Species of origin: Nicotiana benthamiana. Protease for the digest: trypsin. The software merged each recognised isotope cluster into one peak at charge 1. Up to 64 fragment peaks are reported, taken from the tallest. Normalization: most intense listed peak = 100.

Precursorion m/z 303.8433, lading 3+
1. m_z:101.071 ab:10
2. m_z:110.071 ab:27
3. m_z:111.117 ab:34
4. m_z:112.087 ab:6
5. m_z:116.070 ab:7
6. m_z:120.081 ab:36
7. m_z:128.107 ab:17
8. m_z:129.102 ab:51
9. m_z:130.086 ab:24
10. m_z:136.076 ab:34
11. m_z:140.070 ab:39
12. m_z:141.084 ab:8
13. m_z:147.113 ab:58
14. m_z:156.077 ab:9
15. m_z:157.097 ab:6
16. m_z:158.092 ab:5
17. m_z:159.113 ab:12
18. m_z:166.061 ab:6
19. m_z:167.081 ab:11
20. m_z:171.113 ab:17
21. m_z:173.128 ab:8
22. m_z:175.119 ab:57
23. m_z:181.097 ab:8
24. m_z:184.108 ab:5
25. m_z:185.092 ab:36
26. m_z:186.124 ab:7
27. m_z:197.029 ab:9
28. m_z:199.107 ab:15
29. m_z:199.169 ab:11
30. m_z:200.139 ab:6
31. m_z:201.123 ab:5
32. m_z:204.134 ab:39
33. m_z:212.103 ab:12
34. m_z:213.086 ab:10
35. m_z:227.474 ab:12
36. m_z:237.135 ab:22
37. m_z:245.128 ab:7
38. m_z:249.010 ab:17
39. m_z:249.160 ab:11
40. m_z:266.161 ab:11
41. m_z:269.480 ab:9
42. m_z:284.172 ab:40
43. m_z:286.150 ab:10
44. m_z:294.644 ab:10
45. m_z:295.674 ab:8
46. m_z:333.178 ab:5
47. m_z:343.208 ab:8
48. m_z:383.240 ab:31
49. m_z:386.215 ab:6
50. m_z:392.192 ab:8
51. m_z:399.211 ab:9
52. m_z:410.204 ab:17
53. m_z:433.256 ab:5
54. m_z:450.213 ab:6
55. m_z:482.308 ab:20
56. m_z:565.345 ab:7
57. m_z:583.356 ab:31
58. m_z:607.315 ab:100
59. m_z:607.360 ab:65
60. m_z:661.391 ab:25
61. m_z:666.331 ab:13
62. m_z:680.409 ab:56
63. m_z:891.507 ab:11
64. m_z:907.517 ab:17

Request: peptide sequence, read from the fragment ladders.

Precursor neutral mass is 908.508 Da (m/z 303.8433, charge state 3+).

Series: y; read from: C-terminus; start: water plus a proton (19.018):
y1 147.113: +128.095 = K
y2 284.172: +137.059 = H
y3 383.240: +99.068 = V
y4 482.308: +99.068 = V
y5 583.356: +101.048 = T
y6 680.409: +97.053 = P
From the last y ion to the whole peptide (MH+): 229.11 = a gap that may be Q + T (this step gives no order)

Result: [229.11 Da]PTVVHK, incomplete where a mass is shown.

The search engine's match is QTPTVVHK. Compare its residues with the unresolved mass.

229.11 Da is QT, whose residues add up to 229.106.
Calculated mass 908.508 Da; observed 908.508 Da.

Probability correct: 99%
Fragment ions: 101.071 a1, 110.071 imm. H, 129.102 y1-H2O, 130.086 y1-NH3, 147.113 y1, 212.103 b2-H2O, 213.086 b2-NH3, 227.474 y6 3+, 266.161 y2-H2O, 284.172 y2, 383.240 y3, 410.204 b4-H2O, 482.308 y4, 565.345 y5-H2O, 583.356 y5, 680.409 y6